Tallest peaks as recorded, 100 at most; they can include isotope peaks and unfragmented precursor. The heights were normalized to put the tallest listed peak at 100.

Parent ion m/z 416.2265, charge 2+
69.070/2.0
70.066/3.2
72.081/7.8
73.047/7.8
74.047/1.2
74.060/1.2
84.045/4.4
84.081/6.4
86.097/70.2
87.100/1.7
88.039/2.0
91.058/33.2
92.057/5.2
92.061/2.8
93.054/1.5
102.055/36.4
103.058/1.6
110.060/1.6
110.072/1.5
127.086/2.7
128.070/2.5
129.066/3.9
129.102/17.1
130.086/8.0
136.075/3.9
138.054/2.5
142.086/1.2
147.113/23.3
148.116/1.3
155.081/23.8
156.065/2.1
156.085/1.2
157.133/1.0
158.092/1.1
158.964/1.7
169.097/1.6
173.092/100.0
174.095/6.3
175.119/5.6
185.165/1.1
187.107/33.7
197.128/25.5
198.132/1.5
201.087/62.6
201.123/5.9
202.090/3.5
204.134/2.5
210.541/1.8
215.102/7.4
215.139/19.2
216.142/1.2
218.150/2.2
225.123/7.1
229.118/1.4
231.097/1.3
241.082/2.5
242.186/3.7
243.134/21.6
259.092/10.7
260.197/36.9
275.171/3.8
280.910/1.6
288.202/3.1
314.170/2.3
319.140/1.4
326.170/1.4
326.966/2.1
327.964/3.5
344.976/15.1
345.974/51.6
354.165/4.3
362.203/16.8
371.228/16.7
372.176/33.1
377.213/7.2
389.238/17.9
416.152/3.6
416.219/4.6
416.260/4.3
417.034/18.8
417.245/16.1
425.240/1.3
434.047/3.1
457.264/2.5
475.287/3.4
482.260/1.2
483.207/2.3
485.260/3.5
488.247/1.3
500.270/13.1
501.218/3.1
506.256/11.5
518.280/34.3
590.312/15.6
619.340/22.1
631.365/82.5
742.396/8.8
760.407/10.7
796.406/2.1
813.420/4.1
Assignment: AEIEELK, probability 99%
Calculated monoisotopic mass: 830.4385 Da; Precursor mass error: -0.1 ppm; Explained intensity: 61%; Bond coverage: 6 of 6; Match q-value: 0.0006; Protein match: Putative membrane protein (NVIE_013870, A0A060HPZ7); Organism: Nitrososphaera viennensis
Peak assignments:
mz,ion
84.045,E-H2O immonium
84.081,K-NH3 immonium
86.097,L/I immonium
87.100,L/I immonium isotope
102.055,E immonium
103.058,E immonium isotope
129.102,y1-H2O
130.086,y1-NH3
147.113,y1
148.116,y1 isotope
173.092,a2
174.095,a2 isotope
201.087,b2
202.090,b2 isotope
215.139,internal-EI-CO
216.142,internal-EI-CO isotope
225.123,internal-EI-H2O
231.097,internal-EE-CO
241.082,internal-EE-H2O
242.186,y2-H2O
243.134,internal-EI
259.092,internal-EE
260.197,y2
314.170,b3
354.165,internal-EIE-H2O
371.228,y3-H2O
372.176,internal-EIE
389.238,y3
485.260,internal-IEEL
500.270,y4-H2O
501.218,internal-EIEE
518.280,y4
631.365,y5
742.396,y6-H2O
760.407,y6

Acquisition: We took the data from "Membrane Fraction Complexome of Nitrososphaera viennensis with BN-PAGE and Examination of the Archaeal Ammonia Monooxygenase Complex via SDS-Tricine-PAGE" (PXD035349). Species: Nitrososphaera viennensis EN76. Recorded for this sample: strain: EN76; material: membrane fraction; medium: freshwater medium with ammonium chloride and pyruvate; setting: continuous bioreactor culture; extract: n-dodecyl-beta-D-maltoside solubilised membrane proteins, gel bands. Enzyme used for proteolysis: trypsin. Instrument = Q Exactive HF. The peak lists were processed by MaxQuant, which moves fragments of known charge to their 1+ m/z.